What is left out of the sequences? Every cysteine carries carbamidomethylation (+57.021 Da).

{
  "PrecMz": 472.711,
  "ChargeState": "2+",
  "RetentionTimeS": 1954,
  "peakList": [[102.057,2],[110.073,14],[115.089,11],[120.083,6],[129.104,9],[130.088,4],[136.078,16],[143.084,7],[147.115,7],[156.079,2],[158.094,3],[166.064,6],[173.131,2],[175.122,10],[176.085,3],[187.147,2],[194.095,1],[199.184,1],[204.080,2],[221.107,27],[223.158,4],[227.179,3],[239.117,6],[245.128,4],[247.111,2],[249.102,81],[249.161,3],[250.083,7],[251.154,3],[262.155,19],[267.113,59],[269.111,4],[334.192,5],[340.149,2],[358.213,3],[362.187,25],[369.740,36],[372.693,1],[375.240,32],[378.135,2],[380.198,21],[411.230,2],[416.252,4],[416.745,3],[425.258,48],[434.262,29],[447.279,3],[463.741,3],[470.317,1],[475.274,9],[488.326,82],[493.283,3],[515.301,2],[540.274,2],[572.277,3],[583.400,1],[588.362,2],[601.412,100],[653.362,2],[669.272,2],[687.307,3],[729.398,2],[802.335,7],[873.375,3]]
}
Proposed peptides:
* AADDFYDK (90%)
PTMs: none
Formula: C42H57N9O16
Calculated mass: 943.3923 Da
Share of listed intensity explained: 10%
Precursor neutral mass: 943.407 Da
Labelled peaks:
136.078,immonium Y
115.089,a2
129.104,y1-H2O
147.115,y1
143.084,b2
802.335,y6
120.083,immonium F
130.088,y1-NH3
572.277,y4
687.307,y5
873.375,y7

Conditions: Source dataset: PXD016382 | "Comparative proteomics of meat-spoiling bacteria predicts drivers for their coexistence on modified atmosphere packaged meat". Sample conditions: material: bacterial cells; medium: meat simulation medium; time: exponential growth phase. Peptides were produced with trypsin as the protease. Fragmentation by HCD; spectra measured on Q Exactive HF-X.